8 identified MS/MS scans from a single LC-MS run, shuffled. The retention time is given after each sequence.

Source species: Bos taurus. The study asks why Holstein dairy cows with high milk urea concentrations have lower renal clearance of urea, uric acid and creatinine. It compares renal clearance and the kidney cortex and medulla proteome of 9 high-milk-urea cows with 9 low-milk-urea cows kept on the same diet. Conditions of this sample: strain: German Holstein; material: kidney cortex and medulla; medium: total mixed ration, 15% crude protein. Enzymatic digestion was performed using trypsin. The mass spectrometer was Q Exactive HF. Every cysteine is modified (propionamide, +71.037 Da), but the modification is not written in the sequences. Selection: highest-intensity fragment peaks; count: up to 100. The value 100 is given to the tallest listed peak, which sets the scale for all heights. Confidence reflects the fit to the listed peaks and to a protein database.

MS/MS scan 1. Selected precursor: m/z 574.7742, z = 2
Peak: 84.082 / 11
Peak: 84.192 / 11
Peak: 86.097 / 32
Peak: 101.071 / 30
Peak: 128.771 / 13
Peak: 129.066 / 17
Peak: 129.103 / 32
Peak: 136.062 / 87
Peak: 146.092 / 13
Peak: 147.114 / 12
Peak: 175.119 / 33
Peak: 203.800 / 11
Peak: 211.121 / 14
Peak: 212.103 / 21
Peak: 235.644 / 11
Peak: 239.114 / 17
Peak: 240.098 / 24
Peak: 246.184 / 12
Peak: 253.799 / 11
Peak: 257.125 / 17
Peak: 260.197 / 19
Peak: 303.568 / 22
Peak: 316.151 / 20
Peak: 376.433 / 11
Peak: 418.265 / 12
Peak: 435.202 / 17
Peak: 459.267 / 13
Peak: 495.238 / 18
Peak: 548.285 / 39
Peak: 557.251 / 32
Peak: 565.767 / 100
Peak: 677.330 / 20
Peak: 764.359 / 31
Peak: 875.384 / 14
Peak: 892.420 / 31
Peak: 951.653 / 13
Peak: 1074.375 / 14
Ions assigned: 175.119 is y1, 435.202 is y3, 548.285 is y4, 677.330 is y5, 764.359 is y6, 892.420 is y7, 257.125 is b2, 239.114 is b2-H2O, 240.098 is b2-NH3, 101.071 is a1, 565.767 is parent-H2O(2+), 86.097 is imm L/I
Likeliest peptide: QQQSELMER
Assignment confidence: 99%
Competing matches: nothing close
Elution time: 20.5 minutes

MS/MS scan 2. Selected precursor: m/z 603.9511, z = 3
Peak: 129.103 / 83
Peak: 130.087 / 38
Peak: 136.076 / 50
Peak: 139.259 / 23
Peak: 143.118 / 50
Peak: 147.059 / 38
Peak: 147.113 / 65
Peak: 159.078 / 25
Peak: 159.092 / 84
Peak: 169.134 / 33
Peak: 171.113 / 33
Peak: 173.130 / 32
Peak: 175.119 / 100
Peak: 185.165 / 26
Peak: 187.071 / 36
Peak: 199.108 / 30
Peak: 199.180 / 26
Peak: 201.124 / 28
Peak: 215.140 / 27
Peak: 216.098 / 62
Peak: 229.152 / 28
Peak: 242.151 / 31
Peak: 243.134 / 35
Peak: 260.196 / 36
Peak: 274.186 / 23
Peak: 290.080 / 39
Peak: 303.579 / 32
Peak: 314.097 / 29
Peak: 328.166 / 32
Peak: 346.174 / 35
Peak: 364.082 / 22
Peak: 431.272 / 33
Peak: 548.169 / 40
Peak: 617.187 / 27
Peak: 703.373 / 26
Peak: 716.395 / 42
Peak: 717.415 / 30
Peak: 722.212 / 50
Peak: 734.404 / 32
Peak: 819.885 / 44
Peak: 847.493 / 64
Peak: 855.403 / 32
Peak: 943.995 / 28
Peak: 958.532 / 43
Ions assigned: 147.113 is y1, 260.196 is y2, 734.404 is y6, 847.493 is y7, 290.080 is b2, 548.169 is b4, 722.212 is b5, 129.103 is y1-H2O, 130.087 is y1-NH3, 716.395 is y6-H2O, 958.532 is y8-NH3, 328.166 is int PTF-H2O, 346.174 is int PTF
Likeliest peptide: DCEECIQLEPTFIK
Assignment confidence: 99%
Competing matches: nothing close
Elution time: 68.3 minutes

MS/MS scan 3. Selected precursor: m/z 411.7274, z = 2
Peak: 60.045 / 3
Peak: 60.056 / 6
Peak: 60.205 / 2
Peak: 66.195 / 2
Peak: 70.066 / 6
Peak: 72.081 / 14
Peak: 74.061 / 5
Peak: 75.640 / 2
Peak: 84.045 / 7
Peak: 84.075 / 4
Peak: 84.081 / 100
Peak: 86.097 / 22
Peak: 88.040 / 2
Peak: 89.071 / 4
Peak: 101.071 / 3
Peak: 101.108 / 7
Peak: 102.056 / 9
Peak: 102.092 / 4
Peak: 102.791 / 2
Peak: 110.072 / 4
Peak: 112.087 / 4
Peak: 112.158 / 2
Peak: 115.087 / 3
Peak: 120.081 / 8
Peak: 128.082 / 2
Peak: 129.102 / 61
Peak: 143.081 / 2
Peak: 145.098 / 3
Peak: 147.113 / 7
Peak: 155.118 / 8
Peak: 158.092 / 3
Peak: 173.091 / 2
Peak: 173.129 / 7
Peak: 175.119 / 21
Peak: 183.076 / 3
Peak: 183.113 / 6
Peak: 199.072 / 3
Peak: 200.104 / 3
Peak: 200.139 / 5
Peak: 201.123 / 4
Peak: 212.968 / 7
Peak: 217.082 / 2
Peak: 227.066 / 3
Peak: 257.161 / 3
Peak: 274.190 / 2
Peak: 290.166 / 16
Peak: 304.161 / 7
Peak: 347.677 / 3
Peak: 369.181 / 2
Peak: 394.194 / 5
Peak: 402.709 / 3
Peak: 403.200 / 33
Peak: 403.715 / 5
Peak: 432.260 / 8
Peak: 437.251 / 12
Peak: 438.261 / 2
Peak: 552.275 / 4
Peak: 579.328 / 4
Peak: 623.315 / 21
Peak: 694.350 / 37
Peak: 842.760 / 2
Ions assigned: 175.119 is y1, 274.190 is y2, 437.251 is y3, 552.275 is y4, 623.315 is y5, 694.350 is y6, 347.677 is y6(2+), 200.139 is b2, 158.092 is y1-NH3, 257.161 is y2-NH3, 183.113 is b2-NH3, 369.181 is b4-NH3, 101.108 is a1, 72.081 is imm V, 84.081 is imm K-NH3, 88.040 is imm D, 112.087 is imm R-NH3
Likeliest peptide: KAADYVR
Assignment confidence: 99%
Competing matches: nothing close
Elution time: 10.3 minutes

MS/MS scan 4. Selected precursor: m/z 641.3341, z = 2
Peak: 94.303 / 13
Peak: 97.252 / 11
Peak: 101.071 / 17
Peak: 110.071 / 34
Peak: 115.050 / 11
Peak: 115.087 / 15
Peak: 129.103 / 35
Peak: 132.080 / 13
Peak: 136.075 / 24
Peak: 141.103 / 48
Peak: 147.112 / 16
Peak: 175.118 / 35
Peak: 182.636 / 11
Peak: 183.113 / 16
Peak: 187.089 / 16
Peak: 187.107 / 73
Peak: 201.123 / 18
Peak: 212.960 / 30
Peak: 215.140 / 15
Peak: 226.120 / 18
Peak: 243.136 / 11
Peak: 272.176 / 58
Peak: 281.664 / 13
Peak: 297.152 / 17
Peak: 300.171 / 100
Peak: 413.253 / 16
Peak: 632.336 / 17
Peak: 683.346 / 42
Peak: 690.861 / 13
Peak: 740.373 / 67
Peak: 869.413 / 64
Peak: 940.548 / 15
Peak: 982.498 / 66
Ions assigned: 175.118 is y1, 683.346 is y6, 740.373 is y7, 869.413 is y8, 982.498 is y9, 300.171 is b2, 413.253 is b3, 272.176 is a2, 632.336 is parent-H2O(2+), 215.140 is int IE-CO, 243.136 is int IE, 101.071 is imm Q
Likeliest peptide: LWIEGPPEGQR
Assignment confidence: 99%
Competing matches: nothing close
Elution time: 49.9 minutes

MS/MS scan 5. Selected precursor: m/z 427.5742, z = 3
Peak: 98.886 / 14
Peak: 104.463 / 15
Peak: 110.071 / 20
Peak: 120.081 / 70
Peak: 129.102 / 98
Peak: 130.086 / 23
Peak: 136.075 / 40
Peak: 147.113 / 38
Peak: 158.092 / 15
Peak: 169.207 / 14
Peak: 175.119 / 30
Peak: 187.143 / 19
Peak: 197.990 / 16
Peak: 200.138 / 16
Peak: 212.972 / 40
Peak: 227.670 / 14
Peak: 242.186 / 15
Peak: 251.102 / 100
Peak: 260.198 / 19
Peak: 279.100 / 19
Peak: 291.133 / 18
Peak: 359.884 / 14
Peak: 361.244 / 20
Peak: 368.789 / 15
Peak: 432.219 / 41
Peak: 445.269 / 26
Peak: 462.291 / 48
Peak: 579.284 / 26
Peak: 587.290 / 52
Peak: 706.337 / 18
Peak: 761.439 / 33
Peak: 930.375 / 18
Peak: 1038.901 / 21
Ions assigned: 147.113 is y1, 260.198 is y2, 361.244 is y3, 462.291 is y4, 761.439 is y7, 445.269 is y8(2+), 279.100 is b2, 706.337 is b6, 129.102 is y1-H2O, 130.086 is y1-NH3, 242.186 is y2-H2O, 251.102 is a2, 136.075 is imm Y
Likeliest peptide: DYLKDALTTLK
Assignment confidence: 99%
Competing matches: nothing close
Elution time: 62.0 minutes

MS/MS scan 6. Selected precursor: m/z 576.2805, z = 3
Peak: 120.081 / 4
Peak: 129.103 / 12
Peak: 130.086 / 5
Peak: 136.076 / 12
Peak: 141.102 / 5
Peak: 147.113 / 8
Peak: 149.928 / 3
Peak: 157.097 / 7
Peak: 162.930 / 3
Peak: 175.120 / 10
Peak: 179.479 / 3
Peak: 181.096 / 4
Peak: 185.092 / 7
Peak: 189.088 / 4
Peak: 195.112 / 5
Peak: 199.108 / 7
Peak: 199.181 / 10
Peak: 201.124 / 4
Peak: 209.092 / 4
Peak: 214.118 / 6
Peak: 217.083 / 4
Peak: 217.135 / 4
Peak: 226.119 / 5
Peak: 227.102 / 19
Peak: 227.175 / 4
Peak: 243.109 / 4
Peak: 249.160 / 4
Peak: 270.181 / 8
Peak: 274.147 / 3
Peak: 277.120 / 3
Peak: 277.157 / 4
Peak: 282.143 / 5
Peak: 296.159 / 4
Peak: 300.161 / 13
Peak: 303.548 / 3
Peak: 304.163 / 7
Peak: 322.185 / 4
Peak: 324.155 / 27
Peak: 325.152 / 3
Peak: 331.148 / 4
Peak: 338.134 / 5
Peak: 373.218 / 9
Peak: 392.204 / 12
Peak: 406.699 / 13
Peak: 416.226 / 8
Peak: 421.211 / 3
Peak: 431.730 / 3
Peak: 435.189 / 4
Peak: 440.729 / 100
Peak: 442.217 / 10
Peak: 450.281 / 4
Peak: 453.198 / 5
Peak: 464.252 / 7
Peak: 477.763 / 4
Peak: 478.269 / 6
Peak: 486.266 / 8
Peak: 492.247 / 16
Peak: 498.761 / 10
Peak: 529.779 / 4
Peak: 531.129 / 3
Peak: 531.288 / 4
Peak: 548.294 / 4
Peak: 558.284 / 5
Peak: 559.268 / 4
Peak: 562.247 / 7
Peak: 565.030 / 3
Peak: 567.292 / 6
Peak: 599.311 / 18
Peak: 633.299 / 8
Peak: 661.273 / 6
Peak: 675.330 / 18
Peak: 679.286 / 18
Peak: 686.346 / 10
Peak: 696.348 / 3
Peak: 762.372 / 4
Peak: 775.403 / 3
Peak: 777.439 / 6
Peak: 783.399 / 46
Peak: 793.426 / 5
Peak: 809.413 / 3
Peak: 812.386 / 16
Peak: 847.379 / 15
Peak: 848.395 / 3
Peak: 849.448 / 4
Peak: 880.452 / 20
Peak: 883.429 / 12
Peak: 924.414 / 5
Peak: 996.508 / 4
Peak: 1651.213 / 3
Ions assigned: 175.120 is y1, 373.218 is y3, 599.311 is y5, 300.161 is y5(2+), 686.346 is y6, 783.399 is y7, 392.204 is y7(2+), 880.452 is y8, 440.729 is y8(2+), 227.102 is b2, 453.198 is b4, 679.286 is b6, 847.379 is b8, 431.730 is y8-H2O(2+), 209.092 is b2-H2O, 338.134 is b3-H2O, 435.189 is b4-H2O, 199.108 is a2, 157.097 is int PS-CO, 185.092 is int PS, 195.112 is int PP, 282.143 is int PPS, 324.155 is int PEP, 421.211 is int PEPP, 492.247 is int PPEPA
Likeliest peptide: EPEPPEPAPPSPETPR
Assignment confidence: 99%
Competing matches: nothing close
Elution time: 37.7 minutes

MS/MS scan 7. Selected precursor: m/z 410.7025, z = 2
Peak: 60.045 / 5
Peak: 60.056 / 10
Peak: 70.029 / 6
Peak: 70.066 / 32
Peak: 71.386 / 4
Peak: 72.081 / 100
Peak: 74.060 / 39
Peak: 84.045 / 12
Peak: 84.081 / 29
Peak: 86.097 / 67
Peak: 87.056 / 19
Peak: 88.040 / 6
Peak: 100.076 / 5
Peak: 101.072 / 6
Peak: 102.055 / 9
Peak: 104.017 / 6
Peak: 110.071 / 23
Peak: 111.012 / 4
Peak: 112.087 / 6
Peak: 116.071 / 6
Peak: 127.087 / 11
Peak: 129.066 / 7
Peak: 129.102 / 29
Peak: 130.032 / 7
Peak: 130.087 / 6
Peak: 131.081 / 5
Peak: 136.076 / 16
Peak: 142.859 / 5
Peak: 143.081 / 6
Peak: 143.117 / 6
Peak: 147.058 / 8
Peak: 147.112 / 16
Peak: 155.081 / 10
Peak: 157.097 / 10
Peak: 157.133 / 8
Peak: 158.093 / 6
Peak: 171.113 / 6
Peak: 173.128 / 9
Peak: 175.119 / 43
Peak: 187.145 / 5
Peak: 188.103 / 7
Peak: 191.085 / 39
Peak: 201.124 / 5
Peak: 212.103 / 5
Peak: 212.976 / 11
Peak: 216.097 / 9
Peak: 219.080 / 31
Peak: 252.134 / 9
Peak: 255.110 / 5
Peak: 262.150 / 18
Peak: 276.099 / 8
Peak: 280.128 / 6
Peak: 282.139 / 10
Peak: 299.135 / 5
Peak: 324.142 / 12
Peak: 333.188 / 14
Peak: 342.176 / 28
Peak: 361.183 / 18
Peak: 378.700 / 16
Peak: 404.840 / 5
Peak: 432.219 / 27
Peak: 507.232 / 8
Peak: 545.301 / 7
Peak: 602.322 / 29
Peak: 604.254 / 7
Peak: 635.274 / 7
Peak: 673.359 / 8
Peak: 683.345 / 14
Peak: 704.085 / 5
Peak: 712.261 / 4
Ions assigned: 175.119 is y1, 361.183 is y3, 432.219 is y4, 545.301 is y5, 602.322 is y6, 673.359 is y7, 219.080 is b2, 276.099 is b3, 158.093 is y1-NH3, 155.081 is b2-CH4SO, 212.103 is b3-CH4SO, 191.085 is a2, 378.700 is parent-CH4SO(2+), 86.097 is imm L/I, 88.040 is imm D, 112.087 is imm R-NH3
Likeliest peptide: M(+15.99)AGLAADR
Assignment confidence: 99%
Competing matches: nothing close
Elution time: 14.1 minutes

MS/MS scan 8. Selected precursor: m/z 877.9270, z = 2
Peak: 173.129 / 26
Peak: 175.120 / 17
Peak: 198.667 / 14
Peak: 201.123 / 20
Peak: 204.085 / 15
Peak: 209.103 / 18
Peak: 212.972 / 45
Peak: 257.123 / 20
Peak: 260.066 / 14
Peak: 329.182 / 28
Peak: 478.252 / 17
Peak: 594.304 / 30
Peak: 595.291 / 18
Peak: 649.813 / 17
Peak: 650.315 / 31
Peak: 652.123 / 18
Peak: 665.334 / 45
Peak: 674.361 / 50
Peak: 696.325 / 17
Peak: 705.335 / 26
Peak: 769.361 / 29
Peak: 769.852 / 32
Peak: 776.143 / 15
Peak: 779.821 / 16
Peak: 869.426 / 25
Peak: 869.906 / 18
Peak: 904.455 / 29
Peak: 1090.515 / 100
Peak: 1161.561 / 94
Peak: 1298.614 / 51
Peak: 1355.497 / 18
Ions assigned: 175.120 is y1, 478.252 is y4, 674.361 is y6, 904.455 is y8, 1090.515 is y10, 1161.561 is y11, 1298.614 is y12, 649.813 is y12(2+), 201.123 is b2, 329.182 is b3, 594.304 is b5, 665.334 is b6, 769.361 is y14-NH3(2+), 705.335 is b7-NH3, 173.129 is a2, 869.426 is parent-NH3(2+), 209.103 is int HA, 257.123 is int QQ
Likeliest peptide: TVQQHAGETEPVATMR
Assignment confidence: 99%
Competing matches: nothing close
Elution time: 22.9 minutes